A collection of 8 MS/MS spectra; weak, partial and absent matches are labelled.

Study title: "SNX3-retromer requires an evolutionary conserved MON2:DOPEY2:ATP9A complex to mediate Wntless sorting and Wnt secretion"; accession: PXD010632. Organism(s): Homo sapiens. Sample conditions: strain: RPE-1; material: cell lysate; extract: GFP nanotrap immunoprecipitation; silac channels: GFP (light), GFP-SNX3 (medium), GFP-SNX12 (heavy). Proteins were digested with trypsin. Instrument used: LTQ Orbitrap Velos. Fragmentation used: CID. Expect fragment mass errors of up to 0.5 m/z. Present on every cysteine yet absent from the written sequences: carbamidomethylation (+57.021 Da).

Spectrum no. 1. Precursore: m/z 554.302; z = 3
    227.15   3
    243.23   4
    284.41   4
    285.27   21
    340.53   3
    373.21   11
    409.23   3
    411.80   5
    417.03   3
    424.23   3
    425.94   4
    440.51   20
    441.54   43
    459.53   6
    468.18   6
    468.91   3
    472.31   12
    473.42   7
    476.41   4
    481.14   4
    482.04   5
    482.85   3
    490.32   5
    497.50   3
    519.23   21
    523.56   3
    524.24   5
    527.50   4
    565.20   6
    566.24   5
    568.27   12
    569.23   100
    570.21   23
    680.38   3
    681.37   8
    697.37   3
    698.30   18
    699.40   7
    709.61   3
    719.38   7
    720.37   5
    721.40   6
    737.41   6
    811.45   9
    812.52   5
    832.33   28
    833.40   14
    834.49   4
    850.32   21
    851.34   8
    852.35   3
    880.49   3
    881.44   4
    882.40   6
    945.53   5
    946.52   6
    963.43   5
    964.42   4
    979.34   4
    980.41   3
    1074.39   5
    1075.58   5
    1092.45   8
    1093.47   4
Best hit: ENGVHSLIIEPVTSR[Label:13C(6)15N(4)], probability 99%
Mods: a heavy SILAC label on R15
Chemical formula: C65[13C]6H119N17[15N]4O24
Bonds covered: 6 of 14
Source protein: Palladin (PALLD, Q8WX93)
Peak identities:
    227.15   3 [unassigned]
    243.23   4 [unassigned]
    284.41   4 [unassigned]
    285.27   21 [y5++]
    340.53   3 [unassigned]
    373.21   11 [y3]
    409.23   3 [unassigned]
    411.80   5 [unassigned]
    417.03   3 [unassigned]
    424.23   3 [unassigned]
    425.94   4 [unassigned]
    440.51   20 [unassigned]
    441.54   43 [unassigned]
    459.53   6 [unassigned]
    468.18   6 [unassigned]
    468.91   3 [unassigned]
    472.31   12 [y4]
    473.42   7 [unassigned]
    476.41   4 [unassigned]
    481.14   4 [unassigned]
    482.04   5 [unassigned]
    482.85   3 [unassigned]
    490.32   5 [unassigned]
    497.50   3 [unassigned]
    519.23   21 [y9++ or b5-H2O]
    523.56   3 [unassigned]
    524.24   5 [unassigned]
    527.50   4 [unassigned]
    565.20   6 [unassigned]
    566.24   5 [unassigned]
    568.27   12 [unassigned]
    569.23   100 [y5]
    570.21   23 [y5 isotope]
    680.38   3 [unassigned]
    681.37   8 [unassigned]
    697.37   3 [unassigned]
    698.30   18 [y6]
    699.40   7 [y6 isotope]
    709.61   3 [unassigned]
    719.38   7 [unassigned]
    720.37   5 [unassigned]
    721.40   6 [unassigned]
    737.41   6 [b7]
    811.45   9 [y7]
    812.52   5 [y7 isotope]
    832.33   28 [b8-H2O]
    833.40   14 [b8-H2O isotope]
    834.49   4 [unassigned]
    850.32   21 [b8]
    851.34   8 [b8 isotope]
    852.35   3 [unassigned]
    880.49   3 [unassigned]
    881.44   4 [unassigned]
    882.40   6 [unassigned]
    945.53   5 [unassigned]
    946.52   6 [unassigned]
    963.43   5 [b9]
    964.42   4 [unassigned]
    979.34   4 [unassigned]
    980.41   3 [unassigned]
    1074.39   5 [unassigned]
    1075.58   5 [unassigned]
    1092.45   8 [b10]
    1093.47   4 [b10 isotope]

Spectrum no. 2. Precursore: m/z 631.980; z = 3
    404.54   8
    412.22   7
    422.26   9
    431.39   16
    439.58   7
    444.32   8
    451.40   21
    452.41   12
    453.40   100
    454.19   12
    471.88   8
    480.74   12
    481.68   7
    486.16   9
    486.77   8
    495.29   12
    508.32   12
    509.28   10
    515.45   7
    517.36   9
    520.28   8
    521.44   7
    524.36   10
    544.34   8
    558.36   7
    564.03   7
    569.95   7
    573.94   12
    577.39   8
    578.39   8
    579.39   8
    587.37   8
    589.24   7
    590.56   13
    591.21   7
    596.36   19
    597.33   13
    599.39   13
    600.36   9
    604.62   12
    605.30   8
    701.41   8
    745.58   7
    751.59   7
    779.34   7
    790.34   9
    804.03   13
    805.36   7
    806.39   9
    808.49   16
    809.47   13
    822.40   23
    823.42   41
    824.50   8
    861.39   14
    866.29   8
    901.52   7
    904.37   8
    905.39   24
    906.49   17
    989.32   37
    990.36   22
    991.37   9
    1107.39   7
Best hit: GAGAGHPGAGGAQPPDSPAGVR[Label:13C(6)15N(4)], probability 90%
Mods: a heavy SILAC label on R22
Chemical formula: C72[13C]6H122N24[15N]4O27
Bonds covered: 8 of 21
Source protein: Beta-1-syntrophin (SNTB1, Q13884)
Peak identities:
    404.54   8 [unassigned]
    412.22   7 [y4]
    422.26   9 [b12-H2O++]
    431.39   16 [b12++]
    439.58   7 [unassigned]
    444.32   8 [unassigned]
    451.40   21 [b6]
    452.41   12 [unassigned]
    453.40   100 [y9++]
    454.19   12 [unassigned]
    471.88   8 [unassigned]
    480.74   12 [unassigned]
    481.68   7 [unassigned]
    486.16   9 [unassigned]
    486.77   8 [unassigned]
    495.29   12 [b13++]
    508.32   12 [unassigned]
    509.28   10 [unassigned]
    515.45   7 [unassigned]
    517.36   9 [y10++]
    520.28   8 [a7]
    521.44   7 [unassigned]
    524.36   10 [unassigned]
    544.34   8 [unassigned]
    558.36   7 [unassigned]
    564.03   7 [unassigned]
    569.95   7 [unassigned]
    573.94   12 [unassigned]
    577.39   8 [unassigned]
    578.39   8 [unassigned]
    579.39   8 [y6-NH3]
    587.37   8 [b8-H2O]
    589.24   7 [unassigned]
    590.56   13 [unassigned]
    591.21   7 [unassigned]
    596.36   19 [y6]
    597.33   13 [unassigned]
    599.39   13 [unassigned]
    600.36   9 [unassigned]
    604.62   12 [unassigned]
    605.30   8 [b8]
    701.41   8 [unassigned]
    745.58   7 [unassigned]
    751.59   7 [unassigned]
    779.34   7 [unassigned]
    790.34   9 [b11]
    804.03   13 [unassigned]
    805.36   7 [unassigned]
    806.39   9 [unassigned]
    808.49   16 [y8]
    809.47   13 [unassigned]
    822.40   23 [unassigned]
    823.42   41 [unassigned]
    824.50   8 [unassigned]
    861.39   14 [b12]
    866.29   8 [unassigned]
    901.52   7 [unassigned]
    904.37   8 [unassigned]
    905.39   24 [y9]
    906.49   17 [y9 isotope]
    989.32   37 [b13]
    990.36   22 [b13 isotope]
    991.37   9 [unassigned]
    1107.39   7 [unassigned]

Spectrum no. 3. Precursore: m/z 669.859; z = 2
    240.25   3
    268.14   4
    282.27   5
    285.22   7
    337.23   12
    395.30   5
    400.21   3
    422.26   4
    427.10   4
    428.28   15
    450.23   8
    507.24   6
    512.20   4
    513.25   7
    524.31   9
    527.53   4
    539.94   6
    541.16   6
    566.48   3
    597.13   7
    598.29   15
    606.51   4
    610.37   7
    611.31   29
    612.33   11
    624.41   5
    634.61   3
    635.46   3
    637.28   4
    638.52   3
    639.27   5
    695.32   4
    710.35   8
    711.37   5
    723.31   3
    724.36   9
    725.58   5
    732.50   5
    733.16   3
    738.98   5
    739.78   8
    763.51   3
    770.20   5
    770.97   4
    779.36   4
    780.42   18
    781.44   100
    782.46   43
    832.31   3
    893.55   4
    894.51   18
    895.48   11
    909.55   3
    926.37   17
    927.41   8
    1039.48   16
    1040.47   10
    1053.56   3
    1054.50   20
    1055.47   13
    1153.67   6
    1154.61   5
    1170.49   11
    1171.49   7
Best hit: QGVCIGLSEIMK[Label:2H(4)], probability 99%
Mods: a SILAC label on K12
Chemical formula: C56H95[2H]4N15O18S2
Bonds covered: 9 of 11
Source protein: Stalled ribosome sensor GCN1 (GCN1, Q92616)
Peak identities:
    240.25   3 [unassigned]
    268.14   4 [b3-NH3]
    282.27   5 [y2]
    285.22   7 [b3]
    337.23   12 [unassigned]
    395.30   5 [y3]
    400.21   3 [unassigned]
    422.26   4 [unassigned]
    427.10   4 [b4-H2O]
    428.28   15 [b4-NH3]
    450.23   8 [unassigned]
    507.24   6 [y4-NH3]
    512.20   4 [unassigned]
    513.25   7 [unassigned]
    524.31   9 [y4]
    527.53   4 [unassigned]
    539.94   6 [unassigned]
    541.16   6 [unassigned]
    566.48   3 [unassigned]
    597.13   7 [unassigned]
    598.29   15 [b6-NH3]
    606.51   4 [unassigned]
    610.37   7 [unassigned]
    611.31   29 [y5]
    612.33   11 [y5 isotope]
    624.41   5 [unassigned]
    634.61   3 [unassigned]
    635.46   3 [unassigned]
    637.28   4 [unassigned]
    638.52   3 [unassigned]
    639.27   5 [unassigned]
    695.32   4 [unassigned]
    710.35   8 [b7-H2O]
    711.37   5 [unassigned]
    723.31   3 [unassigned]
    724.36   9 [y6]
    725.58   5 [unassigned]
    732.50   5 [unassigned]
    733.16   3 [unassigned]
    738.98   5 [unassigned]
    739.78   8 [unassigned]
    763.51   3 [y7-H2O]
    770.20   5 [unassigned]
    770.97   4 [unassigned]
    779.36   4 [unassigned]
    780.42   18 [unassigned]
    781.44   100 [y7]
    782.46   43 [y7 isotope]
    832.31   3 [unassigned]
    893.55   4 [unassigned]
    894.51   18 [y8]
    895.48   11 [y8 isotope]
    909.55   3 [unassigned]
    926.37   17 [b9-H2O]
    927.41   8 [unassigned]
    1039.48   16 [b10-H2O]
    1040.47   10 [unassigned]
    1053.56   3 [unassigned]
    1054.50   20 [y9]
    1055.47   13 [y9 isotope]
    1153.67   6 [y10]
    1154.61   5 [y10 isotope]
    1170.49   11 [b11-H2O]
    1171.49   7 [unassigned]

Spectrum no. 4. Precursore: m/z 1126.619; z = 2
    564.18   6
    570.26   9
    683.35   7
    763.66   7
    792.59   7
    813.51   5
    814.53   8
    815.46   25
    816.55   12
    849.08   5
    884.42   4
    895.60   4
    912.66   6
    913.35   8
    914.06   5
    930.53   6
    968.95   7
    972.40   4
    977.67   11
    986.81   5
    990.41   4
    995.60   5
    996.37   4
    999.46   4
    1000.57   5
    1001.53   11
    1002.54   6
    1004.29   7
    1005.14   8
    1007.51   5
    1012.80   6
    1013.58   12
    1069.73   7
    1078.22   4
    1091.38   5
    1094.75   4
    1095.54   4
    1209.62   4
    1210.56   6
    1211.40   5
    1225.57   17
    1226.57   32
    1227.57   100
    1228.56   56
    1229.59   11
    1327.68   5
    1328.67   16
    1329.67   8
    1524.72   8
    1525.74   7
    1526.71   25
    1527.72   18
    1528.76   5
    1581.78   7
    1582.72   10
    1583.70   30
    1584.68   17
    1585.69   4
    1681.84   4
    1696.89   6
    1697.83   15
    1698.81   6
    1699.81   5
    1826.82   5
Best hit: IIAEGANGPTTPEADK[Label:2H(4)]IFLER[Label:13C(6)], probability 99%
Mods: a SILAC label on K16 and a heavy SILAC label on R21
Chemical formula: C93[13C]6H156[2H]4N26O33
Bonds covered: 11 of 20
Peak identities:
    564.18   6 [unassigned]
    570.26   9 [y4]
    683.35   7 [y5]
    763.66   7 [unassigned]
    792.59   7 [y14++]
    813.51   5 [unassigned]
    814.53   8 [unassigned]
    815.46   25 [y6]
    816.55   12 [y6 isotope]
    849.08   5 [unassigned]
    884.42   4 [unassigned]
    895.60   4 [unassigned]
    912.66   6 [unassigned]
    913.35   8 [y17++ or y7-NH3]
    914.06   5 [unassigned]
    930.53   6 [y7]
    968.95   7 [unassigned]
    972.40   4 [unassigned]
    977.67   11 [unassigned]
    986.81   5 [unassigned]
    990.41   4 [unassigned]
    995.60   5 [unassigned]
    996.37   4 [unassigned]
    999.46   4 [unassigned]
    1000.57   5 [unassigned]
    1001.53   11 [y8]
    1002.54   6 [y8 isotope]
    1004.29   7 [unassigned]
    1005.14   8 [unassigned]
    1007.51   5 [b11-H2O]
    1012.80   6 [unassigned]
    1013.58   12 [y19++]
    1069.73   7 [unassigned]
    1078.22   4 [unassigned]
    1091.38   5 [unassigned]
    1094.75   4 [unassigned]
    1095.54   4 [unassigned]
    1209.62   4 [y10-H2O]
    1210.56   6 [y10-NH3]
    1211.40   5 [y10-NH3 isotope]
    1225.57   17 [unassigned]
    1226.57   32 [unassigned]
    1227.57   100 [y10]
    1228.56   56 [y10 isotope]
    1229.59   11 [unassigned]
    1327.68   5 [unassigned]
    1328.67   16 [y11]
    1329.67   8 [y11 isotope]
    1524.72   8 [unassigned]
    1525.74   7 [unassigned]
    1526.71   25 [y13]
    1527.72   18 [y13 isotope]
    1528.76   5 [unassigned]
    1581.78   7 [unassigned]
    1582.72   10 [unassigned]
    1583.70   30 [y14]
    1584.68   17 [y14 isotope]
    1585.69   4 [unassigned]
    1681.84   4 [unassigned]
    1696.89   6 [unassigned]
    1697.83   15 [y15]
    1698.81   6 [y15 isotope]
    1699.81   5 [unassigned]
    1826.82   5 [unassigned]

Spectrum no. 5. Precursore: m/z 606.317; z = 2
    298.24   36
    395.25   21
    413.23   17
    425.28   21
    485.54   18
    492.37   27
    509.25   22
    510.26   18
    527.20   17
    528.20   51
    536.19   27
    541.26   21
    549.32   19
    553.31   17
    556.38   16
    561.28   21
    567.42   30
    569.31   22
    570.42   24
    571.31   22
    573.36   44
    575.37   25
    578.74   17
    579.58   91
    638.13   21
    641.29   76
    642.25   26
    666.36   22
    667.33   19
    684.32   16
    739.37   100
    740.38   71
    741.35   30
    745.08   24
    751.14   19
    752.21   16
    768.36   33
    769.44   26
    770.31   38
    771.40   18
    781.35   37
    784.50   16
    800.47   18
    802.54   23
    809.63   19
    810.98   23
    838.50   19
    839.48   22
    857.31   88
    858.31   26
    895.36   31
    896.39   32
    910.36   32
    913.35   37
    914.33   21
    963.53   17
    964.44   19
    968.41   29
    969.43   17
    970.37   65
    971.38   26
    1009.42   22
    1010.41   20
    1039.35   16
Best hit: QLLSELDEEK[Label:13C(6)15N(2)], probability 99%
Mods: a heavy SILAC label on K10
Chemical formula: C45[13C]6H86N10[15N]2O21
Bonds covered: 6 of 9
Source protein: SH3 domain-containing kinase-binding protein 1 (SH3KBP1, Q96B97)
Peak identities:
    298.24   36 [unassigned]
    395.25   21 [unassigned]
    413.23   17 [y3]
    425.28   21 [b4-NH3]
    485.54   18 [unassigned]
    492.37   27 [unassigned]
    509.25   22 [unassigned]
    510.26   18 [unassigned]
    527.20   17 [unassigned]
    528.20   51 [y4]
    536.19   27 [unassigned]
    541.26   21 [unassigned]
    549.32   19 [unassigned]
    553.31   17 [b5-H2O]
    556.38   16 [unassigned]
    561.28   21 [unassigned]
    567.42   30 [unassigned]
    569.31   22 [unassigned]
    570.42   24 [unassigned]
    571.31   22 [unassigned]
    573.36   44 [unassigned]
    575.37   25 [unassigned]
    578.74   17 [unassigned]
    579.58   91 [unassigned]
    638.13   21 [unassigned]
    641.29   76 [y5]
    642.25   26 [y5 isotope]
    666.36   22 [b6-H2O]
    667.33   19 [unassigned]
    684.32   16 [b6]
    739.37   100 [unassigned]
    740.38   71 [unassigned]
    741.35   30 [unassigned]
    745.08   24 [unassigned]
    751.14   19 [unassigned]
    752.21   16 [unassigned]
    768.36   33 [unassigned]
    769.44   26 [unassigned]
    770.31   38 [y6]
    771.40   18 [y6 isotope]
    781.35   37 [b7-H2O]
    784.50   16 [unassigned]
    800.47   18 [unassigned]
    802.54   23 [unassigned]
    809.63   19 [unassigned]
    810.98   23 [unassigned]
    838.50   19 [unassigned]
    839.48   22 [unassigned]
    857.31   88 [y7]
    858.31   26 [y7 isotope]
    895.36   31 [unassigned]
    896.39   32 [unassigned]
    910.36   32 [b8-H2O]
    913.35   37 [unassigned]
    914.33   21 [unassigned]
    963.53   17 [unassigned]
    964.44   19 [unassigned]
    968.41   29 [unassigned]
    969.43   17 [unassigned]
    970.37   65 [y8]
    971.38   26 [y8 isotope]
    1009.42   22 [unassigned]
    1010.41   20 [unassigned]
    1039.35   16 [b9-H2O]

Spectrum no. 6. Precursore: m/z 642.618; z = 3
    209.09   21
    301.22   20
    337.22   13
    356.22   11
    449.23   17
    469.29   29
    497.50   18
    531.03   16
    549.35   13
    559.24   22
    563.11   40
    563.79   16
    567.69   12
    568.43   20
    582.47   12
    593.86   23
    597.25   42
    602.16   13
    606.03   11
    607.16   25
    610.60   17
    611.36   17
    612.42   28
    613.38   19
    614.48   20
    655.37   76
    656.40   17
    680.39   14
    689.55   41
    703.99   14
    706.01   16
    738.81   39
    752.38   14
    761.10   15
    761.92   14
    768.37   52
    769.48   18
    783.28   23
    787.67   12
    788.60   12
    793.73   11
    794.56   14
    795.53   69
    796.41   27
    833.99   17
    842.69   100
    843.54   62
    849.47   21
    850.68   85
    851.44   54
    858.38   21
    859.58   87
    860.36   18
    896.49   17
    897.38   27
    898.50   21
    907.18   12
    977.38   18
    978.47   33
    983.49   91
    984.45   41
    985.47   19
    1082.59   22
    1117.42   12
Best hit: AHQLVMEGYNWCHDR[Label:13C(6)15N(4)], probability 99%
Mods: a heavy SILAC label on R15
Chemical formula: C76[13C]6H118N22[15N]4O24S2
Bonds covered: 9 of 14
Peak identities:
    209.09   21 [b2]
    301.22   20 [unassigned]
    337.22   13 [b3]
    356.22   11 [unassigned]
    449.23   17 [y6++]
    469.29   29 [unassigned]
    497.50   18 [unassigned]
    531.03   16 [unassigned]
    549.35   13 [b5]
    559.24   22 [y8++]
    563.11   40 [unassigned]
    563.79   16 [unassigned]
    567.69   12 [unassigned]
    568.43   20 [unassigned]
    582.47   12 [unassigned]
    593.86   23 [unassigned]
    597.25   42 [y4]
    602.16   13 [unassigned]
    606.03   11 [unassigned]
    607.16   25 [unassigned]
    610.60   17 [unassigned]
    611.36   17 [unassigned]
    612.42   28 [unassigned]
    613.38   19 [unassigned]
    614.48   20 [unassigned]
    655.37   76 [unassigned]
    656.40   17 [unassigned]
    680.39   14 [b6]
    689.55   41 [y10++]
    703.99   14 [unassigned]
    706.01   16 [unassigned]
    738.81   39 [y11++]
    752.38   14 [unassigned]
    761.10   15 [unassigned]
    761.92   14 [unassigned]
    768.37   52 [unassigned]
    769.48   18 [unassigned]
    783.28   23 [y5]
    787.67   12 [unassigned]
    788.60   12 [unassigned]
    793.73   11 [unassigned]
    794.56   14 [unassigned]
    795.53   69 [y12++]
    796.41   27 [unassigned]
    833.99   17 [unassigned]
    842.69   100 [unassigned]
    843.54   62 [unassigned]
    849.47   21 [unassigned]
    850.68   85 [unassigned]
    851.44   54 [unassigned]
    858.38   21 [unassigned]
    859.58   87 [y13++]
    860.36   18 [unassigned]
    896.49   17 [unassigned]
    897.38   27 [y6]
    898.50   21 [unassigned]
    907.18   12 [unassigned]
    977.38   18 [unassigned]
    978.47   33 [unassigned]
    983.49   91 [unassigned]
    984.45   41 [unassigned]
    985.47   19 [unassigned]
    1082.59   22 [unassigned]
    1117.42   12 [y8]

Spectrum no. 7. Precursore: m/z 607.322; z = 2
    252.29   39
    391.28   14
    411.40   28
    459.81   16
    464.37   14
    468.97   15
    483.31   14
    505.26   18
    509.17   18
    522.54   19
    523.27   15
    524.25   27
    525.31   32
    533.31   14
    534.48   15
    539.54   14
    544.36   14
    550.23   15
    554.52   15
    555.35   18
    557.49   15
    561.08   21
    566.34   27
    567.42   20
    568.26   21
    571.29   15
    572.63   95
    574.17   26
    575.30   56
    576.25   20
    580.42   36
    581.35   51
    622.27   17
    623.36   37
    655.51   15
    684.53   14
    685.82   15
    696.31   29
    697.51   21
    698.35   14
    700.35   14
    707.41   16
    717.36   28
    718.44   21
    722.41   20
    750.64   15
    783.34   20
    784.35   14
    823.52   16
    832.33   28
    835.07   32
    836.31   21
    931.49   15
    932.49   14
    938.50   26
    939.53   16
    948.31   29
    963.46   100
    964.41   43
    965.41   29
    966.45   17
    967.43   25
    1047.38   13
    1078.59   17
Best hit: M[Oxidation]QDTVVLAQGK[Label:13C(6)15N(2)], probability 75%; else another sequence or form, probability 25%
Peak identities:
    252.29   39 [unassigned]
    391.28   14 [b3]
    411.40   28 [y4]
    459.81   16 [unassigned]
    464.37   14 [unassigned]
    468.97   15 [unassigned]
    483.31   14 [unassigned]
    505.26   18 [unassigned]
    509.17   18 [unassigned]
    522.54   19 [unassigned]
    523.27   15 [unassigned]
    524.25   27 [y5]
    525.31   32 [unassigned]
    533.31   14 [unassigned]
    534.48   15 [unassigned]
    539.54   14 [unassigned]
    544.36   14 [unassigned]
    550.23   15 [unassigned]
    554.52   15 [unassigned]
    555.35   18 [unassigned]
    557.49   15 [unassigned]
    561.08   21 [unassigned]
    566.34   27 [unassigned]
    567.42   20 [unassigned]
    568.26   21 [unassigned]
    571.29   15 [unassigned]
    572.63   95 [unassigned]
    574.17   26 [b5-NH3]
    575.30   56 [unassigned]
    576.25   20 [unassigned]
    580.42   36 [unassigned]
    581.35   51 [unassigned]
    622.27   17 [unassigned]
    623.36   37 [y6]
    655.51   15 [unassigned]
    684.53   14 [unassigned]
    685.82   15 [unassigned]
    696.31   29 [unassigned]
    697.51   21 [unassigned]
    698.35   14 [unassigned]
    700.35   14 [unassigned]
    707.41   16 [unassigned]
    717.36   28 [unassigned]
    718.44   21 [unassigned]
    722.41   20 [y7]
    750.64   15 [unassigned]
    783.34   20 [unassigned]
    784.35   14 [unassigned]
    823.52   16 [y8]
    832.33   28 [unassigned]
    835.07   32 [unassigned]
    836.31   21 [unassigned]
    931.49   15 [unassigned]
    932.49   14 [unassigned]
    938.50   26 [y9]
    939.53   16 [y9 isotope]
    948.31   29 [unassigned]
    963.46   100 [unassigned]
    964.41   43 [unassigned]
    965.41   29 [unassigned]
    966.45   17 [unassigned]
    967.43   25 [unassigned]
    1047.38   13 [unassigned]
    1078.59   17 [unassigned]

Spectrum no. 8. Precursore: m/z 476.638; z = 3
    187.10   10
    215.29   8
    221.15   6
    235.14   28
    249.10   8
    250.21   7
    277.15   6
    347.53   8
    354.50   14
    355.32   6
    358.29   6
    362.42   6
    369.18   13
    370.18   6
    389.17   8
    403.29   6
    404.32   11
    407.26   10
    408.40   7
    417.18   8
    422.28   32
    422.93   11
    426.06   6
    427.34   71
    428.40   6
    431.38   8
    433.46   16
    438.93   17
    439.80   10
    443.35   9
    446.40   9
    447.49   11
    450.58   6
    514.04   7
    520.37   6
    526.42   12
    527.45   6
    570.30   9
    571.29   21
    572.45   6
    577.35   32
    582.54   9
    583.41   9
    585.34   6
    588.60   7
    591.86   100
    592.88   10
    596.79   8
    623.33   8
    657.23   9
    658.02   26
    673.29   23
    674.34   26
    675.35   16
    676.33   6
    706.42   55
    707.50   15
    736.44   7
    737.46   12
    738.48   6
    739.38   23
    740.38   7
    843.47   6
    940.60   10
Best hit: LK[Label:2H(4)]LEPHEGLLLR[Label:13C(6)], probability 99%
Mods: a SILAC label on K2 and a heavy SILAC label on R12
Chemical formula: C59[13C]6H108[2H]4N18O17
Bonds covered: 8 of 11
Source protein: Amino acid transporter heavy chain SLC3A2 (SLC3A2, P08195)
Peak identities:
    187.10   10 [unassigned]
    215.29   8 [unassigned]
    221.15   6 [unassigned]
    235.14   28 [unassigned]
    249.10   8 [unassigned]
    250.21   7 [unassigned]
    277.15   6 [y2-NH3]
    347.53   8 [unassigned]
    354.50   14 [unassigned]
    355.32   6 [unassigned]
    358.29   6 [unassigned]
    362.42   6 [unassigned]
    369.18   13 [unassigned]
    370.18   6 [unassigned]
    389.17   8 [unassigned]
    403.29   6 [unassigned]
    404.32   11 [unassigned]
    407.26   10 [y3]
    408.40   7 [unassigned]
    417.18   8 [unassigned]
    422.28   32 [y7++]
    422.93   11 [unassigned]
    426.06   6 [unassigned]
    427.34   71 [unassigned]
    428.40   6 [unassigned]
    431.38   8 [unassigned]
    433.46   16 [unassigned]
    438.93   17 [unassigned]
    439.80   10 [unassigned]
    443.35   9 [unassigned]
    446.40   9 [unassigned]
    447.49   11 [unassigned]
    450.58   6 [unassigned]
    514.04   7 [unassigned]
    520.37   6 [y4]
    526.42   12 [unassigned]
    527.45   6 [unassigned]
    570.30   9 [unassigned]
    571.29   21 [unassigned]
    572.45   6 [unassigned]
    577.35   32 [y5]
    582.54   9 [unassigned]
    583.41   9 [unassigned]
    585.34   6 [b5]
    588.60   7 [unassigned]
    591.86   100 [y10++]
    592.88   10 [unassigned]
    596.79   8 [unassigned]
    623.33   8 [unassigned]
    657.23   9 [unassigned]
    658.02   26 [y11++]
    673.29   23 [unassigned]
    674.34   26 [unassigned]
    675.35   16 [unassigned]
    676.33   6 [unassigned]
    706.42   55 [y6]
    707.50   15 [y6 isotope]
    736.44   7 [unassigned]
    737.46   12 [unassigned]
    738.48   6 [unassigned]
    739.38   23 [unassigned]
    740.38   7 [unassigned]
    843.47   6 [y7]
    940.60   10 [y8]